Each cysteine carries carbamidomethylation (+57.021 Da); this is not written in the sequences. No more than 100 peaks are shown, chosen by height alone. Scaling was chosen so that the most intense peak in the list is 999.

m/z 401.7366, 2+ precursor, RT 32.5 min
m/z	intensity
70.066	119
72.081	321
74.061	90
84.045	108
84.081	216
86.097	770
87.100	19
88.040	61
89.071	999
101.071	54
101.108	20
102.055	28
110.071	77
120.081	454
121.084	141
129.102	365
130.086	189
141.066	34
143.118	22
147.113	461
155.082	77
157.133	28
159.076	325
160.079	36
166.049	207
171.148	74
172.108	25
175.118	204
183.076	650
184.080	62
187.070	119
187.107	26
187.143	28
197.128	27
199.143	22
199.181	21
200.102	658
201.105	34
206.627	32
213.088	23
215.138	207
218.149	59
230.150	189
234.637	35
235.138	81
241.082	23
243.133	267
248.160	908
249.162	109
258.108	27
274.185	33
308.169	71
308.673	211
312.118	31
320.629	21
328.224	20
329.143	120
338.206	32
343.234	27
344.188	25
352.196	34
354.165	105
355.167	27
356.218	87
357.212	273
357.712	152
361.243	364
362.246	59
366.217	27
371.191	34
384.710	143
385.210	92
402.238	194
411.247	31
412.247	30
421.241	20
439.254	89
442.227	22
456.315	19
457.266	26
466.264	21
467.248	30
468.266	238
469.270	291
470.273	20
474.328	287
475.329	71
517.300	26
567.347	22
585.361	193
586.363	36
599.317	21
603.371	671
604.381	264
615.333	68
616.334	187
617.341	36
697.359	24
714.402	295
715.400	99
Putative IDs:
1) AQELLTK, very strong, 99%
PTMs: none
Molecular formula: C35H63N9O12
Calculated mass: 801.4596 Da
Intensity explained: 59%
Bonds covered: 6 of 6
Protein's organism: Amycolatopsis mediterranei
Neutral mass: 801.459 Da
Residues the ladder does not order: none
Assignments: 74.061: immonium T, 84.045: immonium E-H2O, 84.081: immonium K-NH3, 86.097: immonium L/I, 87.100: immonium L/I M+1, 101.071: immonium Q, 101.108: immonium K, 102.055: immonium E, 129.102: y1-H2O, 130.086: y1-NH3, 147.113: y1, 172.108: a2, 183.076: b2-NH3, 184.080: b2-NH3 M+1, 187.143: int(LT-CO), 197.128: int(LT-H2O), 200.102: b2, 201.105: b2 M+1, 215.138: int(LT), 230.150: y2-H2O, 243.133: int(EL), 248.160: y2, 249.162: y2 M+1, 258.108: int(QE), 312.118: b3-NH3, 328.224: int(LLT), 329.143: b3, 338.206: int(ELL-H2O), 343.234: y3-H2O, 356.218: int(ELL), 357.212: y6-H2O²⁺, 357.712: y6-H2O²⁺ M+1, 361.243: y3, 362.246: y3 M+1, 366.217: y6²⁺, 371.191: int(QEL), 442.227: b4, 456.315: y4-H2O, 457.266: int(ELLT), 474.328: y4, 475.329: y4 M+1, 585.361: y5-H2O, 586.363: y5-H2O M+1, 603.371: y5, 714.402: y6-NH3, 715.400: y6-NH3 M+1

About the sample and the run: Taxonomy: Amycolatopsis mediterranei S699. Proteins were subjected to digestion with trypsin. These spectra were measured on Q Exactive.